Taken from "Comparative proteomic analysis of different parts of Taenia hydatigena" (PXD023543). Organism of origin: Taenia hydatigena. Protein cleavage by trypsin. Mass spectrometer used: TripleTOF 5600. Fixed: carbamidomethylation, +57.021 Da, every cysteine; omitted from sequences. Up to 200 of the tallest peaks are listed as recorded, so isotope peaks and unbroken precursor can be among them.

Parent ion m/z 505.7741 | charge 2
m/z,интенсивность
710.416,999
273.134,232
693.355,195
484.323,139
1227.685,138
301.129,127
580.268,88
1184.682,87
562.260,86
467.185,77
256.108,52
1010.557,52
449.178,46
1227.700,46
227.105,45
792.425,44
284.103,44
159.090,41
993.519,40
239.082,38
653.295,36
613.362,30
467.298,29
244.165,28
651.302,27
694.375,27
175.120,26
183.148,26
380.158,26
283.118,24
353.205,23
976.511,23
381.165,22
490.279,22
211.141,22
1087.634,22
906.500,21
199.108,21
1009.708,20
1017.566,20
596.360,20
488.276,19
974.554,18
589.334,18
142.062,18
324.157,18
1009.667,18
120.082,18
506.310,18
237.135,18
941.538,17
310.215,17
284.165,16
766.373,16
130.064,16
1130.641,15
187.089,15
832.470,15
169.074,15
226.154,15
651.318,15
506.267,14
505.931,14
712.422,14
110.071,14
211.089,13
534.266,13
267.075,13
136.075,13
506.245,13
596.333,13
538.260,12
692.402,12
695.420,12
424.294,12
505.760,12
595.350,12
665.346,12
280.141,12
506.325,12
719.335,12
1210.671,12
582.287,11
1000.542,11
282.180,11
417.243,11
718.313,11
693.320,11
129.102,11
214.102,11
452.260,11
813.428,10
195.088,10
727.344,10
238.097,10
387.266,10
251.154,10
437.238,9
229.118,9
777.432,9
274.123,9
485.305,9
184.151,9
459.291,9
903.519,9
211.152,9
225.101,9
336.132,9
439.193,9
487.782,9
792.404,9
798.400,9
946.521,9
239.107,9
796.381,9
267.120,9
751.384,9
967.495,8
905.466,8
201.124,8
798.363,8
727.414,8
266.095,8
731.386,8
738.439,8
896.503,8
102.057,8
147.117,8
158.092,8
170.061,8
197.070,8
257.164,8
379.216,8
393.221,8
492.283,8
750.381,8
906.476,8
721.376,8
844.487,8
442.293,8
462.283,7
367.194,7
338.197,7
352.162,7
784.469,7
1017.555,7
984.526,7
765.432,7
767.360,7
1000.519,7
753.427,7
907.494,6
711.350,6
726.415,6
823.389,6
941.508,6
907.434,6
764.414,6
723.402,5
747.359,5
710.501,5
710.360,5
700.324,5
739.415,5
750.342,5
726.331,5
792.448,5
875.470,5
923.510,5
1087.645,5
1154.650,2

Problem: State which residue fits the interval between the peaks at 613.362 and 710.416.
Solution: The interval measures 97.054 and matches proline (P), residue mass 97.053.

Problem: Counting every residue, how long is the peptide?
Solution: The peptide has 8 residues.

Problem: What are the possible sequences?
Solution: NWPEPIVR (very high)

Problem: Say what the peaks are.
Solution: 158.092 [y(1)-NH3] | 159.090 [imm W] | 175.120 [y(1)] | 183.148 [int. PI-CO] | 184.151 [int. PI-CO iso1] | 211.141 [int. PI] | 257.164 [y(2)-NH3] | 273.134 [a(2)] | 283.118 [b(2)-H2O] | 284.103 [b(2)-NH3] | 301.129 [b(2)] | 324.157 [int. PEP] | 387.266 [y(3)] | 437.238 [int. PEPI] | 467.298 [y(4)-NH3] | 484.323 [y(4)] | 595.350 [y(5)-H2O] | 596.333 [y(5)-NH3] | 613.362 [y(5)] | 692.402 [y(6)-H2O] | 710.416 [y(6)] | 896.503 [y(7)]

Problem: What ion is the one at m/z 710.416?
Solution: Peak at m/z 710.416, assigned y(6): the last 6 residues (PEPIVR), charge 1+.

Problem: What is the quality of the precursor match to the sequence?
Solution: The theoretical m/z is 505.7745, which gives an error of -0.9 ppm.